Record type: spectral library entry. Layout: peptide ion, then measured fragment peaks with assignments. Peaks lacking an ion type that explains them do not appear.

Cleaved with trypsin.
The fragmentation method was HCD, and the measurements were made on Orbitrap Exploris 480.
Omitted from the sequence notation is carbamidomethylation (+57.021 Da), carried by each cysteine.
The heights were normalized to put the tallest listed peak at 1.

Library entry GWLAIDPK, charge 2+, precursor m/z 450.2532
129.102 <0.387> y1-H2O
147.113 <0.168> y1
159.091 <0.152> Imm-W
216.113 <0.439> a2
244.108 <0.757> b2
244.165 <1.000> y2
543.313 <0.358> y5
656.397 <0.655> y6
Confidence: confident

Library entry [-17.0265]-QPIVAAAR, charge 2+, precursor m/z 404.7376
143.118 <0.107> VA-CO internal
158.093 <0.048> y1-NH3
171.112 <0.048> VA internal
175.119 <0.241> y1
181.097 <0.168> a2
185.165 <0.223> IV-CO internal
209.092 <0.281> b2
213.160 <0.064> IV internal
229.128 <0.047> y2-NH3
246.155 <0.087> y2
294.180 <0.172> a3
317.193 <0.323> y3
322.176 <0.052> b3
388.230 <1.000> y4
393.249 <0.142> a4
421.245 <0.089> b4
487.298 <0.445> y5
600.384 <0.244> y6
Confidence: confident